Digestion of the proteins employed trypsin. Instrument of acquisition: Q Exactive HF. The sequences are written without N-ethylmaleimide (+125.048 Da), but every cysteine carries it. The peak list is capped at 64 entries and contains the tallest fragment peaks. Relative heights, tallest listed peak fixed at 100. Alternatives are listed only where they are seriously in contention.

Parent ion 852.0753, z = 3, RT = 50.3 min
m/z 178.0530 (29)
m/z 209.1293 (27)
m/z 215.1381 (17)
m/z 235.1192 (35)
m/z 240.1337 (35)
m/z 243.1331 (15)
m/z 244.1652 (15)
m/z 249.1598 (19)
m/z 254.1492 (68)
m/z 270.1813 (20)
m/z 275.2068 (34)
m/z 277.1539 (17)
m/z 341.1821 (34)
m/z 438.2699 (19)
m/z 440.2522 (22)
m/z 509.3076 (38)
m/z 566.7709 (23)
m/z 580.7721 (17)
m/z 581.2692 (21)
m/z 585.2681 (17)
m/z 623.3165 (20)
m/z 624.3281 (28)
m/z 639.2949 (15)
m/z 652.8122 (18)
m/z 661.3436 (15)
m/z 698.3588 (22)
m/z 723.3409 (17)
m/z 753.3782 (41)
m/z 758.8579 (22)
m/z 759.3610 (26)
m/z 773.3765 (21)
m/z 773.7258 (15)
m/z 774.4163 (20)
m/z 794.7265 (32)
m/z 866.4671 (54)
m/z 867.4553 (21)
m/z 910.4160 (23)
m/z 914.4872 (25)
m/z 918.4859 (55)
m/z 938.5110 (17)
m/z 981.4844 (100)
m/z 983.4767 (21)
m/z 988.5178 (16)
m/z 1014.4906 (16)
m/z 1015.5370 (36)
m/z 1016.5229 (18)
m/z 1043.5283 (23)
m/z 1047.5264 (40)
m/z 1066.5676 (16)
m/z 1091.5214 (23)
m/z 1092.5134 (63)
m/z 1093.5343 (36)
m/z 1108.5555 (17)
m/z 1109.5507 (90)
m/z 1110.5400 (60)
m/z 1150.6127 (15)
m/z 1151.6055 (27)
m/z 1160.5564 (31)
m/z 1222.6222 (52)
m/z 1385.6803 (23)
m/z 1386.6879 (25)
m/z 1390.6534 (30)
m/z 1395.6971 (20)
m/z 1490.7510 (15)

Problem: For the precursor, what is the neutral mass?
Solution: 2553.204 Da, i.e. (m/z − 1.00728) × 3.

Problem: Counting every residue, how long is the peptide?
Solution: It has 22 residues.

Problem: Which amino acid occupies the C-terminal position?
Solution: Lysine (K).

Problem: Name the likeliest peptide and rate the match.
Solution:
1) GDPHEM[Oxidation]KVTSAYLQDIEDAYKK (99%)

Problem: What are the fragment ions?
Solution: 275.2068 [y2] | 438.2699 [y3] | 509.3076 [y4] | 585.2681 [b11²⁺] | 624.3281 [y5] | 639.2949 [PHEM[Oxidation]K internal] | 723.3409 [b13²⁺] | 753.3782 [y6] | 794.7265 [y20³⁺] | 866.4671 [y7] | 910.4160 [b8] | 981.4844 [y8] | 1091.5214 [y9-H2O] | 1092.5134 [y9-NH3] | 1109.5507 [y9] | 1222.6222 [y10] | 1385.6803 [y11] | 1386.6879 [y11 iso1]